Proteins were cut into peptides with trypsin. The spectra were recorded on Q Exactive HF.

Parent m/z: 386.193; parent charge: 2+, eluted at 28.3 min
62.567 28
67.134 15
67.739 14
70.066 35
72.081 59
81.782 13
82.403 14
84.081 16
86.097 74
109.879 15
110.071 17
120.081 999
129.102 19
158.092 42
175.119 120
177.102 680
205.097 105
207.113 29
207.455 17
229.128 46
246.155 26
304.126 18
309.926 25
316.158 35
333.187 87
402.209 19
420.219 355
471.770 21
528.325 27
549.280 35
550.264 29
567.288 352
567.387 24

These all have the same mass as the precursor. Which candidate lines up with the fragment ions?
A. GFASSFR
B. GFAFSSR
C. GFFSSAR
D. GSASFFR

Answer: C (GFFSSAR).

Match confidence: 0.99
Peak annotations: y1 = 175.12 | y2 = 246.16 | y3 = 333.19 | y4 = 420.22 | y5 = 567.29 | b2 = 205.10 | y1-NH3 = 158.09 | y2-NH3 = 229.13 | y3-NH3 = 316.16 | y4-H2O = 402.21 | y5-H2O = 549.28 | y5-NH3 = 550.26 | a2 = 177.10 | imm(F) = 120.08